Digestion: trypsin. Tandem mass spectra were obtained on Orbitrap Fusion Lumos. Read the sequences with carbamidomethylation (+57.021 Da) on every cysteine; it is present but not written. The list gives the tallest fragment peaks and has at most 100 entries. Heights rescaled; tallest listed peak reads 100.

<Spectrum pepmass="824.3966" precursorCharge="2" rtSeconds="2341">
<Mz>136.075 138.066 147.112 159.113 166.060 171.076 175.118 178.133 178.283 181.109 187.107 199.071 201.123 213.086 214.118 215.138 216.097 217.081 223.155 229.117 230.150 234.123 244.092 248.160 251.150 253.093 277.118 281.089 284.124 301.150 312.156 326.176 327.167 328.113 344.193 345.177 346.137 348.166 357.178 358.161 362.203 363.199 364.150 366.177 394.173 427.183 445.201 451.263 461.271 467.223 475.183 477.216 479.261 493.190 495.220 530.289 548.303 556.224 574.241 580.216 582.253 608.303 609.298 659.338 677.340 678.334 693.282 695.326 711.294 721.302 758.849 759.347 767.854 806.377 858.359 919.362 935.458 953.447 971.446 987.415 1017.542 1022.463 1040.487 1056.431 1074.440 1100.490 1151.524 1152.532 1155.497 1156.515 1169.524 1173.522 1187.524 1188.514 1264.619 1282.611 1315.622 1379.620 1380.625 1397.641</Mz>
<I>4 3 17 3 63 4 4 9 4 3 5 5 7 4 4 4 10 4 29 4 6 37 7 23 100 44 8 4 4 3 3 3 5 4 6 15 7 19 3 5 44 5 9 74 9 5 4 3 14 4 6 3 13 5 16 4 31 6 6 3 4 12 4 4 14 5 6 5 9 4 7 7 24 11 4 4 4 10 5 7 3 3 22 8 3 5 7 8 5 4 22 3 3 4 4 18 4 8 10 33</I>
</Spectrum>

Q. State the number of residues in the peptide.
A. Its length is 14 residues.

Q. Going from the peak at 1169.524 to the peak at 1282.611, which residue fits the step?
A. That is a gap of 113.087, so it matches leucine or isoleucine (L/I) (residue mass 113.084).

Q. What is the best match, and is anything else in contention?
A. IHDLESEFESVNTK (0.99)

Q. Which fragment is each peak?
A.
147.112	y1
159.113	internal-SV-CO
187.107	internal-SV
199.071	internal-ES-H2O
201.123	internal-DL-CO
214.118	internal-VN
216.097	internal-NT
217.081	internal-ES
223.155	a2
229.117	internal-DL
230.150	y2-H2O
248.160	y2
251.150	b2
253.093	internal-HD
277.118	internal-EF
301.150	internal-SVN
344.193	y3-H2O
345.177	y3-NH3
346.137	internal-SEF-H2O
348.166	b3-H2O
358.161	internal-DLE
362.203	y3
364.150	internal-SEF
366.177	b3
451.263	a4
461.271	y4
477.216	b8-H2O^2
479.261	b4
493.190	internal-ESEF
495.220	internal-HDLE
530.289	y5-H2O
548.303	y5
608.303	b5
659.338	y6-H2O
677.340	y6
758.849	y13-H2O^2
759.347	y13-NH3^2
767.854	y13^2
953.447	y8
971.446	b8
1040.487	y9
1100.490	b9
1151.524	y10-H2O
1152.532	y10-H2O+i
1169.524	y10
1187.524	b10
1282.611	y11
1379.620	y12-H2O
1380.625	y12-NH3
1397.641	y12

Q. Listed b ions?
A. b2, b3, b4, b5, b8, b9 and b10.

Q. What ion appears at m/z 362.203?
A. The identity of the m/z 362.203 peak is y3: the last 3 residues (NTK), charge 1+.

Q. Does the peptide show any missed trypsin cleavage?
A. It has none.

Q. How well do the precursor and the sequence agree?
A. The mass error is -0.1 ppm, as the calculated m/z is 824.3967.